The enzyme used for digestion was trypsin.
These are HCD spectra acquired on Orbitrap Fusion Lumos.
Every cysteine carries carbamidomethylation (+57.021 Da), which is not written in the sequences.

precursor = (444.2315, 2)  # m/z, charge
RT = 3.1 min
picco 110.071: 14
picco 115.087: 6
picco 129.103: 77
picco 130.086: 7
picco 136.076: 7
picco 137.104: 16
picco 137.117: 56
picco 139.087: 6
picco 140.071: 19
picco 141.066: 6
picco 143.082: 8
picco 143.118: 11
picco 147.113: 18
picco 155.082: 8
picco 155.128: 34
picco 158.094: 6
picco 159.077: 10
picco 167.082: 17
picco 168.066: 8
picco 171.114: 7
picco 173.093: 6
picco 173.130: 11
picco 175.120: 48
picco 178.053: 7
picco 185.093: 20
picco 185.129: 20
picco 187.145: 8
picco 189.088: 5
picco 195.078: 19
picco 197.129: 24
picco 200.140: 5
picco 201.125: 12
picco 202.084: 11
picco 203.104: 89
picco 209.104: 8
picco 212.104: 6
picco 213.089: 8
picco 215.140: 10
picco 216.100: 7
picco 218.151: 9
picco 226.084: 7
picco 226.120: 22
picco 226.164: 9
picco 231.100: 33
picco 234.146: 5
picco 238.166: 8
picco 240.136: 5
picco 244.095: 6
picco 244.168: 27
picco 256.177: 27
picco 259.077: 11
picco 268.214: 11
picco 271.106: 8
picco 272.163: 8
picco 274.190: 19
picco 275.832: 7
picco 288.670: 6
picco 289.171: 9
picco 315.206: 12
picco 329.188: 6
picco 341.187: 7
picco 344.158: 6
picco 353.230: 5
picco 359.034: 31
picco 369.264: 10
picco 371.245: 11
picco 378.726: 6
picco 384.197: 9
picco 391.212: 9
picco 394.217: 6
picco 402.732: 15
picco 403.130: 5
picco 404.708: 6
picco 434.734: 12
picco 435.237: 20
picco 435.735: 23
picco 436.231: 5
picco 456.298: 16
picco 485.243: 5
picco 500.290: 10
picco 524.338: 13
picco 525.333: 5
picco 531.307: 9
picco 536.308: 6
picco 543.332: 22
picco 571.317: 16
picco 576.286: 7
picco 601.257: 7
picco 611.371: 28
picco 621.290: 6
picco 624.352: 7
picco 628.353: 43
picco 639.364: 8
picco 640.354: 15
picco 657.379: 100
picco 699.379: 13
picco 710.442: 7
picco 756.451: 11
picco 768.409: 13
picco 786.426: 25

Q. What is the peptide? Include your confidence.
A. TENSSLTK(+8)
Estimated confidence: very strong
Alternatives: none

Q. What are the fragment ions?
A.
155.128 y1
256.177 y2
369.264 y3
456.298 y4
543.332 y5
272.163 y5^2
657.379 y6
329.188 y6^2
786.426 y7
231.100 b2
137.117 y1-H2O
238.166 y2-H2O
639.364 y6-H2O
640.354 y6-NH3
768.409 y7-H2O
213.089 b2-H2O
203.104 a2
435.237 prec-H2O^2

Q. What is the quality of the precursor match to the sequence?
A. The error is -0.3 ppm relative to the theoretical m/z of 444.2316.

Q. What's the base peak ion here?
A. The m/z 657.379 peak is y6, meaning the last 6 residues (NSSLTK), charge 1+.